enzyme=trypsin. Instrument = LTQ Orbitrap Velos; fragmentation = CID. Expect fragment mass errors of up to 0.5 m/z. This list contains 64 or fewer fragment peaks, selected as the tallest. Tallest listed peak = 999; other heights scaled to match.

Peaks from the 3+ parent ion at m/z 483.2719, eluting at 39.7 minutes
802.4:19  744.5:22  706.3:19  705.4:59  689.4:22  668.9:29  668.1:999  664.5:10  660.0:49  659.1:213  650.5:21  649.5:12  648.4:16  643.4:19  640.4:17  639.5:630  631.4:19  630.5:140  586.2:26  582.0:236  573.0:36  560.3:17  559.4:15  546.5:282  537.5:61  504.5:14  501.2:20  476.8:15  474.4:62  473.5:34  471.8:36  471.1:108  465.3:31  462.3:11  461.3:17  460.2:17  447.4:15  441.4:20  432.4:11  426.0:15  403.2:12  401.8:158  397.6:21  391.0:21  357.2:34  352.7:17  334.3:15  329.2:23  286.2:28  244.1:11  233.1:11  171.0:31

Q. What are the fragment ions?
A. {"y(13)^2": 668.1, "y(12)^2": 639.5, "y(10)^2": 546.5, "y(11)^2": 582.0, "y(13)-H2O^2": 659.1, "y(12)-H2O^2": 630.5, "b(4)": 357.2, "y(4)": 473.5, "b(2)": 171.0, "b(3)": 286.2, "y(5)": 586.2, "a(4)": 329.2, "y(7)": 744.5, "y(8)^2": 441.4}

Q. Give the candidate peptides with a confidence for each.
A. IGDAPLHTGLANLR, probability 99%

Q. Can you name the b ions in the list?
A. b2, b3 and b4.

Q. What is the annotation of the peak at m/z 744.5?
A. Assignment for m/z 744.5: y(7), i.e. the last 7 residues (TGLANLR), charge 1+.

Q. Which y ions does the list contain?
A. y4, y5, y7, y8, y10, y11, y12 and y13.